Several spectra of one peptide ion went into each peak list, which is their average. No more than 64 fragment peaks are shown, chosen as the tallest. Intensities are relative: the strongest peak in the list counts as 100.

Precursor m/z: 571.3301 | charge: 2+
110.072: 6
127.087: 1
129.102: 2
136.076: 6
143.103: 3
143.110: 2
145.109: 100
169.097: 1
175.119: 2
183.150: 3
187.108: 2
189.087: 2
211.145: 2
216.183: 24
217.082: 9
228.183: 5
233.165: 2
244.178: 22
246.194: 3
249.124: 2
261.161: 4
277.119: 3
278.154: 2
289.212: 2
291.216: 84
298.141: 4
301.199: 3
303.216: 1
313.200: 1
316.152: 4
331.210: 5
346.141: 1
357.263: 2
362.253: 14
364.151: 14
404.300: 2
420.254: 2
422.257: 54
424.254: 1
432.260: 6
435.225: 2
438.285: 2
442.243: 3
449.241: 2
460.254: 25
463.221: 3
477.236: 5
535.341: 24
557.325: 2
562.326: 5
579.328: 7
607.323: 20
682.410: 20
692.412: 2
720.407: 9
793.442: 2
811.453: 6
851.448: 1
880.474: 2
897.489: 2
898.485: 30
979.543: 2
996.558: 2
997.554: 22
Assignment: (+144.10)-VSEFLMK(+144.10)
Chance of being right: 99%
Molecular formula: C47[13C]6H88N10[15N]2O13S; Calculated monoisotopic mass: 1140.6457 Da; Matched intensity: 82%; Residues the ladder does not order: none
Annotation:
110.072: 6 [n/a]
127.087: 1 [n/a]
129.102: 2 [n/a]
136.076: 6 [n/a]
143.103: 3 [n/a]
143.110: 2 [n/a]
145.109: 100 [tag ion]
169.097: 1 [n/a]
175.119: 2 [n/a]
183.150: 3 [n/a]
187.108: 2 [n/a]
189.087: 2 [int SE-CO]
211.145: 2 [n/a]
216.183: 24 [a1]
217.082: 9 [int SE]
228.183: 5 [n/a]
233.165: 2 [int FL-CO]
244.178: 22 [b1]
246.194: 3 [n/a]
249.124: 2 [int EF-CO]
261.161: 4 [int FL]
277.119: 3 [int EF]
278.154: 2 [n/a]
289.212: 2 [n/a]
291.216: 84 [y1]
298.141: 4 [n/a]
301.199: 3 [n/a]
303.216: 1 [a2]
313.200: 1 [b2-H2O]
316.152: 4 [n/a]
331.210: 5 [b2]
346.141: 1 [int SEF-H2O]
357.263: 2 [n/a]
362.253: 14 [n/a]
364.151: 14 [int SEF]
404.300: 2 [n/a]
420.254: 2 [n/a]
422.257: 54 [y2]
424.254: 1 [n/a]
432.260: 6 [a3]
435.225: 2 [n/a]
438.285: 2 [n/a]
442.243: 3 [b3-H2O]
449.241: 2 [n/a]
460.254: 25 [b3]
463.221: 3 [n/a]
477.236: 5 [int SEFL]
535.341: 24 [y3]
557.325: 2 [n/a]
562.326: 5 [p-H2O^2]
579.328: 7 [a4]
607.323: 20 [b4]
682.410: 20 [y4]
692.412: 2 [a5]
720.407: 9 [b5]
793.442: 2 [y5-H2O]
811.453: 6 [y5]
851.448: 1 [b6]
880.474: 2 [y6-H2O]
897.489: 2 [n/a]
898.485: 30 [y6]
979.543: 2 [n/a]
996.558: 2 [n/a]
997.554: 22 [n/a]

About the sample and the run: Organism of origin: Plasmodium falciparum. Which fragmentation method? HCD.